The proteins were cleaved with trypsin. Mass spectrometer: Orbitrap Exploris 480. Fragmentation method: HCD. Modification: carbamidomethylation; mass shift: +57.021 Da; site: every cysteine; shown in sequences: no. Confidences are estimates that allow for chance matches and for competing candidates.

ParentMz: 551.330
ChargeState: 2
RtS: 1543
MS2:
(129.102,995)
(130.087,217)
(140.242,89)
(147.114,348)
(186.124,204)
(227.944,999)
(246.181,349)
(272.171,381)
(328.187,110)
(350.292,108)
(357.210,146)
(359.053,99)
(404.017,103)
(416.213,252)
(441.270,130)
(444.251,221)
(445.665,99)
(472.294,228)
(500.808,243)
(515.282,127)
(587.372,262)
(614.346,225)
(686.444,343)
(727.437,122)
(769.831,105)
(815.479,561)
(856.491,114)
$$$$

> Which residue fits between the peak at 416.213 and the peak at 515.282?
A difference of 99.069 is observed; it matches valine (V), residue mass 99.068.

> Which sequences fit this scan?
TGKEVVLEVK
Est. probability: 0.99
Other possibilities: none

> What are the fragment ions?
129.102: y1-H2O
130.087: y1-NH3
147.114: y1
186.124: internal-GK
246.181: y2
328.187: internal-EVV
357.210: y3-H2O
416.213: b4
441.270: internal-EVVL
472.294: y8^2
500.808: y9^2
515.282: b5
587.372: y5
614.346: b6
686.444: y6
727.437: b7
815.479: y7
856.491: b8

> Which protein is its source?
Alpha-1-syntrophin (Snta1, Q61234, Mus musculus), residues 152 to 161 (other genes whose proteins hold it: 1).